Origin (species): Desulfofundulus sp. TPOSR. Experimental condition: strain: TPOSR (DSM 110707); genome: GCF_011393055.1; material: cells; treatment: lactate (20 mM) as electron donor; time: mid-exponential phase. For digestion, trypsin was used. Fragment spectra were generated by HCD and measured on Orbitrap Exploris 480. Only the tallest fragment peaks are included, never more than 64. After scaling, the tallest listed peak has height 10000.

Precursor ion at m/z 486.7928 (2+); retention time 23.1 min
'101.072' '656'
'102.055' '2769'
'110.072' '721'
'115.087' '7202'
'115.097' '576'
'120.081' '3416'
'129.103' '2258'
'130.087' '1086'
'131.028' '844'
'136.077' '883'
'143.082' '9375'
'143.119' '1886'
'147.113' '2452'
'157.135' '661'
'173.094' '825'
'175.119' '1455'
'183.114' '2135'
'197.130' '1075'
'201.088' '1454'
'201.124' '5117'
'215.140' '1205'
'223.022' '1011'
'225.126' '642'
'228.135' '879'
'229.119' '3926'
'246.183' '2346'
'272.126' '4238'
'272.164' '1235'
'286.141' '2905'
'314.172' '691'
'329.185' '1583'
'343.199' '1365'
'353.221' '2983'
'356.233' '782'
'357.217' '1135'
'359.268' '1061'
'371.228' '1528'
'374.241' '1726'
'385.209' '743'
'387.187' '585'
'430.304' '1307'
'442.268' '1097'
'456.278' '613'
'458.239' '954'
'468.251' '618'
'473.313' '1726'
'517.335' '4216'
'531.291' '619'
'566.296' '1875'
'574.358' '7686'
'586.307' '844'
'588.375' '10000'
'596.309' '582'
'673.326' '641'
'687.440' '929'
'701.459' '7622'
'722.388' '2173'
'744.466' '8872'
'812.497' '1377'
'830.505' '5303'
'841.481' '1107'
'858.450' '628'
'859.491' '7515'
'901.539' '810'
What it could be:
- AAELASALVK [99%]
Modified residues: none; Chemical formula: C43H77N11O14; Precursor mass error: +6.1 ppm; Explained intensity: 50%
Fragment annotation:
- 147.11: y1
- 246.18: y2
- 359.27: y3
- 430.30: y4
- 517.34: y5
- 588.38: y6
- 701.46: y7
- 830.51: y8
- 901.54: y9
- 143.08: b2
- 272.13: b3
- 385.21: b4
- 129.10: y1-H2O
- 130.09: y1-NH3
- 812.50: y8-H2O
- 442.27: y9-H2O++
- 596.31: b7-H2O
- 115.09: a2
- 357.22: a4
- 173.09: int(AE-CO)
- 201.09: int(AE)
- 272.16: int(LAS)
- 314.17: int(AEL)
- 343.20: int(LASA)
- 371.23: int(SALV)
- 102.06: immonium E